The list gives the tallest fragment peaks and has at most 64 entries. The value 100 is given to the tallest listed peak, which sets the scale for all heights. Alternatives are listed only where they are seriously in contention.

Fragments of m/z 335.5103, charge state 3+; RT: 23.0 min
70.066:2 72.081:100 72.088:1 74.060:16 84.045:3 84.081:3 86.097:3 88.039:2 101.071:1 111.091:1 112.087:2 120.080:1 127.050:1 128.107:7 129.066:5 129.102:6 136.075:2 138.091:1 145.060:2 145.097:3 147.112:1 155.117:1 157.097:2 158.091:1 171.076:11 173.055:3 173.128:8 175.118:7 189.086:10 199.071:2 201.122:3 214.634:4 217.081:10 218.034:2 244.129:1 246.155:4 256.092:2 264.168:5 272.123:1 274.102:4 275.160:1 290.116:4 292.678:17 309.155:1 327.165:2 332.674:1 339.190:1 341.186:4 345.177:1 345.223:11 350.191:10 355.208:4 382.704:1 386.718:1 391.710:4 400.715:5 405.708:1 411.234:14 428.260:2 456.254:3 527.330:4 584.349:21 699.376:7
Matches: {"KGSPLTMDR": "65%"}
Neutral mass: 1003.509 Da
Peak annotations:
70.066  Imm-P
74.060  Imm-T
84.081  Imm-K-NH3
86.097  Imm-L/I
88.039  Imm-D
112.087  Imm-R-NH3
158.091  y1-NH3
175.118  y1
292.678  b6++
309.155  y5-H2O++
584.349  b6

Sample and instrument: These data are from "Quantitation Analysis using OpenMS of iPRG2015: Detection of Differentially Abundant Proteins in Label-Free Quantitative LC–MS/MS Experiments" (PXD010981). In terms of species, the sample is from Saccharomyces cerevisiae. Benchmark study testing how statistical analysis affects the detection of differentially abundant proteins in label-free LC-MS/MS. Four samples with a constant yeast tryptic digest background were spiked with six proteins at different known amounts, and each sample was analysed in three acquisitions. This project holds the OpenMS analysis exported to mzTab. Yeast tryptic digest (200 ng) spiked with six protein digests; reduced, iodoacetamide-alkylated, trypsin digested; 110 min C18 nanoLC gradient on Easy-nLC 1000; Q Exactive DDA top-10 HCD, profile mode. Protein cleavage by trypsin. Spectra were acquired by HCD fragmentation; the instrument was Q Exactive.